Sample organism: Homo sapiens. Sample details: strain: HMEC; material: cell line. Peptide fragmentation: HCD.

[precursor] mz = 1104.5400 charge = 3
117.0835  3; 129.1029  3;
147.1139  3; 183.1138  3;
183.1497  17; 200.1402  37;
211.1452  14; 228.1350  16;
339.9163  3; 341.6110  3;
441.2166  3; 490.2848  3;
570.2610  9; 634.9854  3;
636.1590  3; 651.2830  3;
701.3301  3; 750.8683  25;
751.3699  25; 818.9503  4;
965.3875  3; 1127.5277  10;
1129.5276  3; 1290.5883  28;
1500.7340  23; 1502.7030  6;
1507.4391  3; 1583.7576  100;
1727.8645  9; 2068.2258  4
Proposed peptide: [+43.0058]-YSGLFC[+57.0215]VVINPYKNLPIYSEEIVEMYK
Match confidence: 90%
Calculated mass: 3310.6294 Da
Precursor mass error: -9.4 ppm
Intensity explained: 37%
Source protein: Myosin-9 (MYH9, P35579)
Residues: 113-139
Organism: Homo sapiens
Neutral mass: 3310.598 Da
Stretches of unproven order: Y1-K13, N14-L15, P16-I17, S19-V23, M25-Y26
Fragment annotation:
- 147.1139: y1
- 441.2166: y3
- 570.2610: y4
- 1127.5277: y9
- 1290.5883: y10
- 1500.7340: y12
- 750.8683: y12²⁺
- 1727.8645: y14
- 129.1029: y1-H2O
- 751.3699: y12²⁺ iso1